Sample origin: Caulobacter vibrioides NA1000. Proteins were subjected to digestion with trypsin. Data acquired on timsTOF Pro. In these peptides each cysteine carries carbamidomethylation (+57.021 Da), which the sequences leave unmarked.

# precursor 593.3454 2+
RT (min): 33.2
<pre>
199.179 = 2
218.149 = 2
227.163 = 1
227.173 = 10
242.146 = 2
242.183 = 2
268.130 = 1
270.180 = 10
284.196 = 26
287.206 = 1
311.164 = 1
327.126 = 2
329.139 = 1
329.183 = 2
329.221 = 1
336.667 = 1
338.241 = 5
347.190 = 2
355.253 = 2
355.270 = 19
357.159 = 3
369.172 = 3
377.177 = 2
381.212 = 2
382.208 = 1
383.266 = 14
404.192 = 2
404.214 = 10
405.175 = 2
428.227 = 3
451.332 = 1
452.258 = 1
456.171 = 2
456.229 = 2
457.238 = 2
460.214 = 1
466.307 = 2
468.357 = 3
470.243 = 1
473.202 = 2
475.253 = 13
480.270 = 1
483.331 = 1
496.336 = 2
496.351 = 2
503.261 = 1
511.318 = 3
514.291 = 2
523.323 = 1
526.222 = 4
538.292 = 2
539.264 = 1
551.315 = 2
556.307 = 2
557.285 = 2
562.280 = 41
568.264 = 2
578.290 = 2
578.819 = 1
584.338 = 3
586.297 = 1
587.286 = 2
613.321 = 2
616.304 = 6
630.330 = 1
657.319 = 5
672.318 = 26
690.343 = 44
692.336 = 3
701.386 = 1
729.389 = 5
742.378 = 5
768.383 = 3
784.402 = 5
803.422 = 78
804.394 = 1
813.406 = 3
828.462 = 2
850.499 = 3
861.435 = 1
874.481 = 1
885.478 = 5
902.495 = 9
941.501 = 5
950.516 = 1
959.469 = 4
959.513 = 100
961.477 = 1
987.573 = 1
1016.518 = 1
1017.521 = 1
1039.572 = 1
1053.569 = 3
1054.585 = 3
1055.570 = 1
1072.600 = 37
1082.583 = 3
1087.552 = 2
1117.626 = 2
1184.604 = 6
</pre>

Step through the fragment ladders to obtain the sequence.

Neutral mass 1184.676 Da (precursor m/z 593.3454, 2+).

y ions read from the C-terminal end; the starting point is water plus a proton (19.018):
y2 218.149: +199.131 = perhaps A + K (order unknown)
y3 347.190: +129.041 = E
y4 404.214: +57.024 = G
y5 475.253: +71.039 = A
y6 562.280: +87.027 = S
y7 690.343: +128.063 = Q
y8 803.422: +113.079 = L/I
y9 902.495: +99.073 = V
y10 959.513: +57.018 = G
y11 1072.600: +113.087 = L/I
The whole peptide (MH+) lies 113.08 above the last y ion, matching L/I

b series read N-terminus first; origin at a proton (1.007):
b2 227.173: +226.166 = a mass that would fit L/I + L/I
b3 284.196: +57.023 = G
b4 383.266: +99.070 = V
b5 496.351: +113.085 = L/I
b? 1039.572: +543.221 = unidentified residues
From: last b ion; to: whole peptide (MH+ - H2O); difference: 128.10 = K

Joining the ladders at b 1039.572 and y 218.149: 71.03 = A

The matched sequence, ILGVLQSAGEAK, has a theoretical mass of 1184.676 Da. Note that the steps do not separate L from I.

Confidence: almost certain, 99%
Fragment assignments: 218.149 y2, 347.190 y3, 404.214 y4, 475.253 y5, 562.280 y6, 690.343 y7, 803.422 y8, 902.495 y9, 959.513 y10, 480.270 y10++, 1072.600 y11, 227.173 b2, 284.196 b3, 383.266 b4, 496.351 b5, 1039.572 b11, 329.183 y3-H2O, 457.238 y5-H2O, 672.318 y7-H2O, 336.667 y7-H2O++, 885.478 y9-NH3, 941.501 y10-H2O, 1054.585 y11-H2O, 1055.570 y11-NH3, 950.516 b10-H2O, 199.179 a2, 355.270 a4, 468.357 a5, 584.338 precursor-H2O++, 270.180 int. LGV